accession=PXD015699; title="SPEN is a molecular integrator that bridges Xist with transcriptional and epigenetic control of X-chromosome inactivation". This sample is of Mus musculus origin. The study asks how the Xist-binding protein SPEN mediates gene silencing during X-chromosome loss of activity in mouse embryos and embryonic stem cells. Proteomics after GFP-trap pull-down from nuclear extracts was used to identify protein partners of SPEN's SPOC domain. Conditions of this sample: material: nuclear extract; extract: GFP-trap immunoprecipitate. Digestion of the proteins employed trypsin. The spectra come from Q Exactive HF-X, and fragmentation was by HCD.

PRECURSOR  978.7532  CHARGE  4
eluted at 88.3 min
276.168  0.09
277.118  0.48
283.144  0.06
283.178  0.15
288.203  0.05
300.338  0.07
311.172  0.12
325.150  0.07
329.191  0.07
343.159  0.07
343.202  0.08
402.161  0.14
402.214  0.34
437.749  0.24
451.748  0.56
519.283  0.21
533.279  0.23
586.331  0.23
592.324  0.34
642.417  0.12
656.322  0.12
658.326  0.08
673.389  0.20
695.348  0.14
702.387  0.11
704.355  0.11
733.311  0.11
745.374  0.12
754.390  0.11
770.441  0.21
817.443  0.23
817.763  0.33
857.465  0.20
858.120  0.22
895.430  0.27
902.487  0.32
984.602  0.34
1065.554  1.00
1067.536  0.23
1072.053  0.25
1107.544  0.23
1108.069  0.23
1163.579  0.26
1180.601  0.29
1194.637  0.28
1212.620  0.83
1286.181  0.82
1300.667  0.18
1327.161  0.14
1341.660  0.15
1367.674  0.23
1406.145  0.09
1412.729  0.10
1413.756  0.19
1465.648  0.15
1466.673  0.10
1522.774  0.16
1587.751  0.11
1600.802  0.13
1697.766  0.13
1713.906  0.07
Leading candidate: FEPPLFHPNVYPSGTVCLSILEEDKDWRPAITIK - low, 60%
Precursor neutral mass: 3910.984 Da
What each peak is:
642.417,y6
984.602,y8
1600.802,y13
1713.906,y14
857.465,y14²⁺
1065.554,y18²⁺
1286.181,y23²⁺
1522.774,y27²⁺
1212.620,y32³⁺
277.118,b2
1341.660,b11
311.172,int PNV
343.159,int PSGT
592.324,int PPLFH